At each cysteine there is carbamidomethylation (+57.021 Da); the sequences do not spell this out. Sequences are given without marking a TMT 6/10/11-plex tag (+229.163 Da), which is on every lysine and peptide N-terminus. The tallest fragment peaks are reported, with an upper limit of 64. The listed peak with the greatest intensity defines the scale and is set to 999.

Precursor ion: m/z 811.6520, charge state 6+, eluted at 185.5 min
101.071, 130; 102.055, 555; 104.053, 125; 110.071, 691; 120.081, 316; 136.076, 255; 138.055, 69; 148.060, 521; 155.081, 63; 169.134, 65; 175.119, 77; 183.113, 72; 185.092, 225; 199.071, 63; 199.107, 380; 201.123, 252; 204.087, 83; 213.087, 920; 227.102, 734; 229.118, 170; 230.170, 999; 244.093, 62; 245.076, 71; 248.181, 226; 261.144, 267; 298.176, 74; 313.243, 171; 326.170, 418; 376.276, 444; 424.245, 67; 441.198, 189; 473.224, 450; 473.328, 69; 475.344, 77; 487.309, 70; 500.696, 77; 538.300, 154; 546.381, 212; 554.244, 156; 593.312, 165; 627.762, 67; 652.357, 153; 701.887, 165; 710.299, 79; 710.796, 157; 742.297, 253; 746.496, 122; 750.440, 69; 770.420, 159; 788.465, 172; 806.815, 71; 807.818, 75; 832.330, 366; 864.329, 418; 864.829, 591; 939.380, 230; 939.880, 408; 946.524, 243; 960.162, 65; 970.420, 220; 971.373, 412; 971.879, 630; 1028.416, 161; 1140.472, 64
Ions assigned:
148.060: y1
261.144: y2
473.224: y4
593.312: b3
970.420: b6
554.244: b7 2+
627.762: b8 2+
742.297: b11 2+
806.815: b12 2+
864.329: b13 2+
971.373: b15 2+
244.093: internal DGA
326.170: internal DLP
441.198: internal PEVD
101.071: immonium Q
102.055: immonium E
104.053: immonium M
110.071: immonium H
120.081: immonium F
230.170: cleaved tag
864.829: b13 2+ M+1
971.879: b15 2+ M+1
Peptide candidates:
  FSEMMDHM(ox)GGDEDVDLPEVDGADDDS(ph)QDS(ph)DDEKMPDLE | strong, 90%
Chemical formula: C185[13C]8H294N44[15N]2O88P2S4 | Error: +3.5 ppm | Backbone bonds with an ion: 11 of 37 | Taxon: Mus musculus | Precursor neutral mass: 4863.868 Da

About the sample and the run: Sample species: Mus musculus. Conditions of this sample: method: TMT labelled, phosphopeptide enrichment, LC-MS/MS. Proteolysis: trypsin. How were the ions fragmented? By HCD.